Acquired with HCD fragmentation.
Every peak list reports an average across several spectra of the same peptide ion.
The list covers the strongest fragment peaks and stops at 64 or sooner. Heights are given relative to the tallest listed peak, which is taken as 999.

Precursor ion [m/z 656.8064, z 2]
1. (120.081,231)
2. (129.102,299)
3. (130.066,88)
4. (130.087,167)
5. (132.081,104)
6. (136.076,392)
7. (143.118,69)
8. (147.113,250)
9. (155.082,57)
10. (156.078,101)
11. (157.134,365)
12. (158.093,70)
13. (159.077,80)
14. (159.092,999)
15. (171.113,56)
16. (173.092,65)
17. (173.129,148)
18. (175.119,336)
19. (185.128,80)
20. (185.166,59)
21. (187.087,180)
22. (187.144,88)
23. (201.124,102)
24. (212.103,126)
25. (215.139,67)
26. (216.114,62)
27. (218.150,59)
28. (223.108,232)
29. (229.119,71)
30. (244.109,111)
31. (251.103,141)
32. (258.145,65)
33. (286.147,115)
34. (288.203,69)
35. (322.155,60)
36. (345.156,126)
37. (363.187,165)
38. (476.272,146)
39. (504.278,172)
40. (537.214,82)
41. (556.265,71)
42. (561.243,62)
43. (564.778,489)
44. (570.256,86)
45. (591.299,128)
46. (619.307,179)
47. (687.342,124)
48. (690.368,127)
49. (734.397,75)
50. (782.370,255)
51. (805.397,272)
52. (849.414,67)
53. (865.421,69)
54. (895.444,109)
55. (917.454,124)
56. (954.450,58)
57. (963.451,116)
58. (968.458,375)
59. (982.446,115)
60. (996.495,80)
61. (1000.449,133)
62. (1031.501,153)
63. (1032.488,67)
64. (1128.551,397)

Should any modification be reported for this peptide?
No, there is none to report.

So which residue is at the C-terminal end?
K (lysine).

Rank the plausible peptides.
TGWYDVDLSEK
Confidence: very strong
Could also be: none

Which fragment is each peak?
147.11 y1 +K, 363.19 y3 +SE, 476.27 y4 +L, 591.30 y5 +D, 690.37 y6 +V, 805.40 y7 +D, 968.46 y8 +Y, 159.08 b2 +TG, 345.16 b3 +W, 129.10 y1-18, 130.09 y1-17, 258.15 y2-18, 136.08 imm. Y, 159.09 imm. W

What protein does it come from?
2,3-bisphosphoglycerate-dependent phosphoglycerate mutase (gpmA, P62707), residues 23 to 33.

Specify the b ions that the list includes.
b2 and b3.

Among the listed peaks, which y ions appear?
y1, y3, y4, y5, y6, y7 and y8.